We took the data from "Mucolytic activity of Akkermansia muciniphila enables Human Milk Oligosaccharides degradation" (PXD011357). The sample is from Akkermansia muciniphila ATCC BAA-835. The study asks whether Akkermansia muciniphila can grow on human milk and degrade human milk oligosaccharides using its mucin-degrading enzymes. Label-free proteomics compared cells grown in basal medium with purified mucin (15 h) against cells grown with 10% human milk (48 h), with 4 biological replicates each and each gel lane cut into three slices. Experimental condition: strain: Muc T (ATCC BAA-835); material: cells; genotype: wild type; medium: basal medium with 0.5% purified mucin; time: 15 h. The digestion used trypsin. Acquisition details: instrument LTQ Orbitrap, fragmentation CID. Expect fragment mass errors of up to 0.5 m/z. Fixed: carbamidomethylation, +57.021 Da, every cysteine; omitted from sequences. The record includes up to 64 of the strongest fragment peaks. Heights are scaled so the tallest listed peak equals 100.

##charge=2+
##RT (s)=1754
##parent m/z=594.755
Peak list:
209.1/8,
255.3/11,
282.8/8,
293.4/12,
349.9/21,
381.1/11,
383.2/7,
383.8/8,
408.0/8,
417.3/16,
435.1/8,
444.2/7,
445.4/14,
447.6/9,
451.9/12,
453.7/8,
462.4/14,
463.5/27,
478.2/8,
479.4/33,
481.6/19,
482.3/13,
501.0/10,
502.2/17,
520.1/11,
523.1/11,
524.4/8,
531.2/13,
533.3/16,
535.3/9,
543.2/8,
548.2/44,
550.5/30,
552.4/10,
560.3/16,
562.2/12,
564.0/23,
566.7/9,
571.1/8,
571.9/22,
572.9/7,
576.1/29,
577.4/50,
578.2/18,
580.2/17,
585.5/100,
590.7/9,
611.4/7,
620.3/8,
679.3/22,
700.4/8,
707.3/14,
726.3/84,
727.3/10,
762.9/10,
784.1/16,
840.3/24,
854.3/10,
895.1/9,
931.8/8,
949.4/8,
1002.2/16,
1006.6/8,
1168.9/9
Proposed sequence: ADYIEDFCR, fairly confident, 95%
Modified residues: only the fixed ones
Monoisotopic mass: 1187.4917 Da
Matched intensity: 28%
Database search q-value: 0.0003
From protein: Superoxide dismutase (Amuc_1592, B2ULM5)
Neutral mass: 1187.495 Da
Stretches of unproven order: A1-Y3, E5-D6, C8-R9
What each peak is:
482.3: y3
726.3: y5
349.9: b3
707.3: b6
854.3: b7
580.2: y4-NH3
550.5: y8-H2O(2+)
585.5: prec-H2O(2+)
727.3: y5 iso1